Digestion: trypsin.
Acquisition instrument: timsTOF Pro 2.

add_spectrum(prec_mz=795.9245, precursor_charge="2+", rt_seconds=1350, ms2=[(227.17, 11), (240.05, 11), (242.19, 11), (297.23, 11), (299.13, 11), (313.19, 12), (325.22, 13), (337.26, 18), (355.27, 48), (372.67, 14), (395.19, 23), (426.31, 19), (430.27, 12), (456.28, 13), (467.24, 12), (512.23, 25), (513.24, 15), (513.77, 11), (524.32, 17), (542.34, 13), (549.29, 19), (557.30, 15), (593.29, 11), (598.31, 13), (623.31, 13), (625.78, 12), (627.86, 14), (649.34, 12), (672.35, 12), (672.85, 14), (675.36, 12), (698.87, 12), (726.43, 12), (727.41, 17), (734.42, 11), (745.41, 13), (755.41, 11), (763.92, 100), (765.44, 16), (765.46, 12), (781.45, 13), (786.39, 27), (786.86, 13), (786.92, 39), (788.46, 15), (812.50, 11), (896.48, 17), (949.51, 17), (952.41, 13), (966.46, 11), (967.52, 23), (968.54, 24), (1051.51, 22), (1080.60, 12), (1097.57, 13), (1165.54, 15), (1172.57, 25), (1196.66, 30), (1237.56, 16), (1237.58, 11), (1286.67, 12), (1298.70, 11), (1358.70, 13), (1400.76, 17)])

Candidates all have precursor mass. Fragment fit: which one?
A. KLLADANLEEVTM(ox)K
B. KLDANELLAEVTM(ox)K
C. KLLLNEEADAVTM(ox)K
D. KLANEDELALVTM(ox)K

It is A, KLLADANLEEVTM(ox)K.

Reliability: 0.99
Fragment ions: 763.92 [parent-CH4SO++], 355.27 [b3], 786.92 [parent-H2O++], 1196.66 [b11], 1172.57 [y11-CH4SO], 968.54 [b9], 395.19 [y3], 426.31 [b4], 549.29 [b10++], 337.26 [b3-H2O], 1165.54 [y10], 623.31 [y5], 1097.57 [b10], 430.27 [y4-CH4SO], 649.34 [b12++], 242.19 [b2]
Further peaks fit a co-eluting peptide: RLEPVVSDAIYDSK (2+, m/z 796.42): 512.23 [y4], 781.45 [b7], 896.48 [b8], 967.52 [b9], 1080.60 [b10], 1358.70 [b12]